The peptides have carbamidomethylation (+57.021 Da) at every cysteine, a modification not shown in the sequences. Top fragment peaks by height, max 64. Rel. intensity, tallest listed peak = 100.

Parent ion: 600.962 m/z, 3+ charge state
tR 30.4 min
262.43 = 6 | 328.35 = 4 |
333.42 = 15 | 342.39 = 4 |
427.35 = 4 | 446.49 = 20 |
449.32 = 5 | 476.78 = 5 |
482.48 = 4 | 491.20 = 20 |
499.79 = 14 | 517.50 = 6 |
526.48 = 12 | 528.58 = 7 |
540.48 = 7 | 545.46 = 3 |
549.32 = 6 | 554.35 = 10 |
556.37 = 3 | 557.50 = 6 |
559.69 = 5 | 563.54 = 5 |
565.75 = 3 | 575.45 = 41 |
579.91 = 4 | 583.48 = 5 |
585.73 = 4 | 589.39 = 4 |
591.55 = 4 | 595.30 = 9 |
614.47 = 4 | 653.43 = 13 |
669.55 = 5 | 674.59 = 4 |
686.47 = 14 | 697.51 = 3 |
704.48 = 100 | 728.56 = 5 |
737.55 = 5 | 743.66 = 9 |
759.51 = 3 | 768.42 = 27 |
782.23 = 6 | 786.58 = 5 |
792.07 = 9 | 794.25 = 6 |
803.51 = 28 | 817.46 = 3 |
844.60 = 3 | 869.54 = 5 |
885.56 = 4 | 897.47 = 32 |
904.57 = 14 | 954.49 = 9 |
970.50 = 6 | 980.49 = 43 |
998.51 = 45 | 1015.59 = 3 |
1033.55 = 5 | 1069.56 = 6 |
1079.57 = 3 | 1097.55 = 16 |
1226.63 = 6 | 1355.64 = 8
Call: ANRPDVDETVEEIASR, probability 99%
PTMs: none
Intensity explained: 73%
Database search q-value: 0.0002
Measured neutral mass: 1799.864 Da
Assigned peaks: 333.42 is y3, 342.39 is b3, 446.49 is y4, 449.32 is b8++, 491.20 is b9-H2O++ or b9-NH3++, 499.79 is b9++, 517.50 is y9++, 549.32 is b10++, 554.35 is b5, 575.45 is y5, 595.30 is parent-H2O+++, 653.43 is b6, 686.47 is y6-H2O, 704.48 is y6, 768.42 is b7, 786.58 is y7-NH3, 803.51 is y7, 897.47 is b8, 904.57 is y8, 980.49 is b9-H2O, 998.51 is b9, 1015.59 is y9-H2O, 1033.55 is y9, 1079.57 is b10-H2O, 1097.55 is b10, 1226.63 is b11, 1355.64 is b12

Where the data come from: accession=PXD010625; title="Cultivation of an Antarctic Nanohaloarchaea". The proteins underwent trypsin digestion. MS used: Orbitrap Fusion Lumos. Fragment tolerance: 0.5 m/z.